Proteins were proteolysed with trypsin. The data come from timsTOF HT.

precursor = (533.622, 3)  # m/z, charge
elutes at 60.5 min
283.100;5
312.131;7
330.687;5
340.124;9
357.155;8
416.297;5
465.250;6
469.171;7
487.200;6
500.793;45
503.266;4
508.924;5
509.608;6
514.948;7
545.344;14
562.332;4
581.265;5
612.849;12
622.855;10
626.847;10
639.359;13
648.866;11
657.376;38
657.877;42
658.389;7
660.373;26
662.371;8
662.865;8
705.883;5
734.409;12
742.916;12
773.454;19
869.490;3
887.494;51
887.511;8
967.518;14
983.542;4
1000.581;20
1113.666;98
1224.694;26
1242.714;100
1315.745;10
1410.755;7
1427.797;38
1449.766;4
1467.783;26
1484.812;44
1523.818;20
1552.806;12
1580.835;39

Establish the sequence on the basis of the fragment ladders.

At charge 3+, a precursor m/z of 533.622 gives a neutral mass of 1597.844 Da.

Start at 19.018 (water plus a proton) and follow the y series from the C-terminus:
y 416.297: +397.279 = a gap that this step does not resolve
y 545.344: +129.047 = E
y 660.373: +115.029 = D
y 773.454: +113.081 = L/I
y 887.494: +114.040 = N
y 1000.581: +113.087 = L/I
y 1113.666: +113.085 = L/I
y 1242.714: +129.048 = E
y 1427.797: +185.083 = a gap, perhaps A + N, or G + Q
y 1484.812: +57.015 = G
The whole peptide (MH+) lies 114.04 above the last y ion, matching a gap consistent with N, or G + G

The steps fix (114.04 Da)G(185.083 Da)ELLNLDE(397.279 Da), where a mass stands for residues that they leave open. Each L may be isoleucine.

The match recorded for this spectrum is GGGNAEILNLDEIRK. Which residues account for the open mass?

- GG: calculated 114.043, observed 114.04
- NA: calculated 185.080, observed 185.083
- IRK: calculated 397.280, observed 397.279
Peptide mass: 1597.842 Da (calculated).

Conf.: 99%
Peak annotations: 416.30 -> y3+, 545.34 -> y4+, 660.37 -> y5+, 330.69 -> y5++, 773.45 -> y6+, 887.49 -> y7+, 1000.58 -> y8+, 500.79 -> y8++, 1113.67 -> y9+, 1242.71 -> y10+, 657.38 -> y11++, 1427.80 -> y12+, 1484.81 -> y13+, 742.92 -> y13++, 357.16 -> b5+, 869.49 -> y7-H2O+, 983.54 -> y8-NH3+, 1224.69 -> y10-H2O+, 612.85 -> y10-H2O++, 648.87 -> y11-NH3++, 1410.76 -> y12-NH3+, 705.88 -> y12-NH3++, 1467.78 -> y13-NH3+, 1523.82 -> y14-H2O+, 340.12 -> b5-NH3+, 469.17 -> b6-NH3+, 581.27 -> b7-H2O+, 657.88 -> y11++ M+1